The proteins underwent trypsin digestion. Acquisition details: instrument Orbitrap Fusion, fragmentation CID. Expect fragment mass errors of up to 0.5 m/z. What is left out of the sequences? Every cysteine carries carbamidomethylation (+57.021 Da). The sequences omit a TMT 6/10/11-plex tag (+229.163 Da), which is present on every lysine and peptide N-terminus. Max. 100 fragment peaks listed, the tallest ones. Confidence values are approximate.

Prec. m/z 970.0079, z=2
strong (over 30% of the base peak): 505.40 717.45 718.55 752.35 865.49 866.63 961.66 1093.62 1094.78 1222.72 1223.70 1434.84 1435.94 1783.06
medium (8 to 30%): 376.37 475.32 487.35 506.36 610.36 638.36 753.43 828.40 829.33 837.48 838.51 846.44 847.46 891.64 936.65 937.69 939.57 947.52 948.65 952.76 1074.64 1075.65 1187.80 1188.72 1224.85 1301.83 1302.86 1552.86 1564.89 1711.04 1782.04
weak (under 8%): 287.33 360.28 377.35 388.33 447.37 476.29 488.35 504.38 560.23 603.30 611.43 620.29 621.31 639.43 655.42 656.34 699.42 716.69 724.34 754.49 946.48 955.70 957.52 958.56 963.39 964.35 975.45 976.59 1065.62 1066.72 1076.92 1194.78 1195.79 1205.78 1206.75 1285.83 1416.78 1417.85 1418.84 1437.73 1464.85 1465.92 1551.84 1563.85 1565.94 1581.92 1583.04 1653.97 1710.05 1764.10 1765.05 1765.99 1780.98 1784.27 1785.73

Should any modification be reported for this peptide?
No.

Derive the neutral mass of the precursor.
That works out to 1938.001 Da: (m/z − 1.00728) × 2.

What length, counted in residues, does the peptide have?
The peptide has 13 residues.

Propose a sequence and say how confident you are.
GTSYNLVEEPDEK
Reliability: 99%

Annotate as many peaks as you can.
b1: 287.33
a2: 360.28
y1: 376.37
y1 M+1: 377.35
b2: 388.33
a3: 447.37
b3: 475.32
b3 M+1: 476.29
y2-H2O: 487.35
y2: 505.40
y2 M+1: 506.36
y3-NH3: 603.30
a4: 610.36
b4: 638.36
b4 M+1: 639.43
y4-H2O: 699.42
y4: 717.45
y4 M+1: 718.55
b5: 752.35
y5-H2O: 828.40
y5-H2O M+1: 829.33
a6: 837.48
y5: 846.44
b6: 865.49
b7-H2O: 946.48
b7-NH3: 947.52
y6-H2O: 957.52
y6: 975.45
a8: 1065.62
y7: 1074.64
b8-H2O: 1075.65
b8: 1093.62
y8: 1187.80
a9: 1194.78
b9-NH3: 1205.78
b9-NH3 M+1: 1206.75
b9: 1222.72
y9: 1301.83
b11-H2O: 1416.78
b11-NH3: 1417.85
b11-NH3 M+1: 1418.84
b11: 1434.84
y10: 1464.85
y11: 1551.84
b12: 1563.85

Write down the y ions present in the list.
y1, y2, y4, y5, y6, y7, y8, y9, y10 and y11.